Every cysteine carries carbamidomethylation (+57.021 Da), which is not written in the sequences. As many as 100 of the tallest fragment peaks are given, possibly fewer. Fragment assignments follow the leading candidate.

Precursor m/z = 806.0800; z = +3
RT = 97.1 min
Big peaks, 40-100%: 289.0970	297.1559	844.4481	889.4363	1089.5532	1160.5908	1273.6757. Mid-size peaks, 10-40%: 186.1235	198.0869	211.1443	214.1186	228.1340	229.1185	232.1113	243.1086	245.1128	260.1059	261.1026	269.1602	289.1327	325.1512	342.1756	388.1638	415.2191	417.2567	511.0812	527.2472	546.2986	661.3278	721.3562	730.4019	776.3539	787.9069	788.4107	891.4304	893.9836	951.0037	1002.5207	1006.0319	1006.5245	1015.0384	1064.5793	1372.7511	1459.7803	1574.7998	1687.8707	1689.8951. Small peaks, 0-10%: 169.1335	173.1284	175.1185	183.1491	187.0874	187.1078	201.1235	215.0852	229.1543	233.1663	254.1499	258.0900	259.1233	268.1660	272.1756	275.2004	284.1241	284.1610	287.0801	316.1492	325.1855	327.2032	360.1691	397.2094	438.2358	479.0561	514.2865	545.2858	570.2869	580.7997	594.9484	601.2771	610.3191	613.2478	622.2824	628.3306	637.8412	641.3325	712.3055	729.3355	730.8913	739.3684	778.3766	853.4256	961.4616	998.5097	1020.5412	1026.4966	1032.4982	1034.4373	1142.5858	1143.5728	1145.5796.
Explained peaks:
173.1284,internal SL-CO
186.1235,internal NV-CO
187.1078,internal SV
201.1235,internal SL
214.1186,internal NV
228.1340,internal VQ
229.1185,internal LD
232.1113,internal CV-CO
243.1086,internal QN
260.1059,internal CV
261.1026,a3
289.0970,b3
316.1492,internal LDS
327.2032,internal NVL
342.1756,internal VQN
360.1691,a4
388.1638,b4
415.2191,internal VLDS
417.2567,y3
545.2858,y9^2+
546.2986,y4
580.7997,y10^2+
613.2478,b6-NH3
628.3306,y11-H2O^2+
661.3278,y5
712.3055,b7-NH3
729.3355,b7
776.3539,y6
787.9069,y14^2+
788.4107,y14^2+ isotope
844.4481,y15^2+
889.4363,y7
893.9836,y16^2+
951.0037,y17^2+
1002.5207,y8
1006.0319,y18-H2O^2+
1006.5245,y18-NH3^2+
1015.0384,y18^2+
1064.5793,y19^2+
1089.5532,y9
1142.5858,y10-H2O
1143.5728,y10-NH3
1160.5908,y10
1273.6757,y11
1372.7511,y12
1459.7803,y13
1574.7998,y14
1687.8707,y15
Likeliest peptide: GACVQNVLDSVIASLLDDENRK
Match confidence: firm
Modified residues: only the fixed ones; Formula: C100H170N30O37S; Theoretical neutral mass: 2415.2064 Da; Share of listed intensity explained: 68%; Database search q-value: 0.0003; Neutral mass: 2415.218 Da; Residues the ladder does not order: G1-C3, N20-K22

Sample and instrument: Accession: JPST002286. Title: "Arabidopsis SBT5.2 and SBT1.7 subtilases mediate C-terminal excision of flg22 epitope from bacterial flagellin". Experimental condition: organism: Arabidopsis thaliana; strain: Columbia; material: leaf apoplastic fluid; genotype: wild type; extract: Lys-C/trypsin digest. Cleavage enzyme: trypsin. Instrument used: Q Exactive. Fragmentation used: HCD.